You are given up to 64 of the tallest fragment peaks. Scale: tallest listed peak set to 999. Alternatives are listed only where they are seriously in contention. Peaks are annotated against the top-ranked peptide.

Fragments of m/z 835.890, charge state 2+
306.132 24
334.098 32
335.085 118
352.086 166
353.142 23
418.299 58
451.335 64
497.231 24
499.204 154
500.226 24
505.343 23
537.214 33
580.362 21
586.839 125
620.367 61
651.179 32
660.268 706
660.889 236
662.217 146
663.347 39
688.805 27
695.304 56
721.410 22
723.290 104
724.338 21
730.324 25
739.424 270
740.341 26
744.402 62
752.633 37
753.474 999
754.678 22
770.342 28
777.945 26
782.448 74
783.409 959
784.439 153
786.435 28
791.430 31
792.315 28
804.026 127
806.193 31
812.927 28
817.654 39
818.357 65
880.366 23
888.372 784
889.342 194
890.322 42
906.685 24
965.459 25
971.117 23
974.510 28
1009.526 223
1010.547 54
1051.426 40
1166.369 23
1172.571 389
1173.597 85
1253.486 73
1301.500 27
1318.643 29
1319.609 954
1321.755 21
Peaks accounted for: 499.204 y3+; 888.372 y6+; 1051.426 y7+; 1253.486 y9+; 418.299 b1+; 505.343 b2+; 620.367 b3+; 783.409 b4+; 1009.526 b6+; 1172.571 b7+; 1319.609 b8+; 723.290 internal-PEYM(+15.99)W
Call: (+304.21)-LSDYPEYM(+15.99)WF
Posterior probability: 0.99
Modified residues: a TMTpro tag on the N-terminus and oxidation on M8
Chemical formula: C74[13C]7H108N12[15N]2O22S
Theoretical neutral mass: 1669.7659 Da
Bonds covered: 7 of 9
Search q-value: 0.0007
Termini: one end was not made by the enzyme
Order not fixed by the main ion series: P5-E6, W9-F10

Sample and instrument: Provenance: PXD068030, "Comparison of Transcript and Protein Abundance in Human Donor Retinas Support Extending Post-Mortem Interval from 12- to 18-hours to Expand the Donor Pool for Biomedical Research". organism=Homo sapiens. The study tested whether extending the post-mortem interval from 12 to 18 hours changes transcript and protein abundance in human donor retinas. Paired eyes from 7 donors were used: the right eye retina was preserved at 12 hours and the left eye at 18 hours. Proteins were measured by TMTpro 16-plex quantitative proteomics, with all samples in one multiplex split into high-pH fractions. Sample conditions: material: retina (macular punch inferior to fovea); mixed in multiplex: post-mortem interval 12 h and 18 h, 7 donors; fraction: high pH fraction 25% acetonitrile. Digested with trypsin. Peptides were fragmented with CID and the spectra were recorded on Orbitrap Eclipse.